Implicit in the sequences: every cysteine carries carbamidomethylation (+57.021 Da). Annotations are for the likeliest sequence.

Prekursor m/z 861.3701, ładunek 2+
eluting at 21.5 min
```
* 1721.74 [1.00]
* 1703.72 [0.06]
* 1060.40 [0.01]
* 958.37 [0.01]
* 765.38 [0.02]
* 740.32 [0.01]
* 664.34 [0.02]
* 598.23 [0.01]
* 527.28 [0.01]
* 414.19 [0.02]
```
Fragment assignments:
| m/z | ion |
|---|---|
| 598.23 | y10 2+ |
| 414.19 | b5 |
| 527.28 | b6 +L |
| 664.34 | b7 +H |
| 765.38 | b8 +T |
| 1721.74 | p |
Call: GGEAVLHTCEDFDGSK, fairly confident, 90%
Modifications: only the fixed ones
Chemical formula: C71H108N20O28S
Calculated mass: 1720.7363 Da
Explained intensity: 92%
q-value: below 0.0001
Precursor neutral mass: 1720.726 Da
Order not shown by the fragments: G1-V5, C9-K16

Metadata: The protease here was trypsin.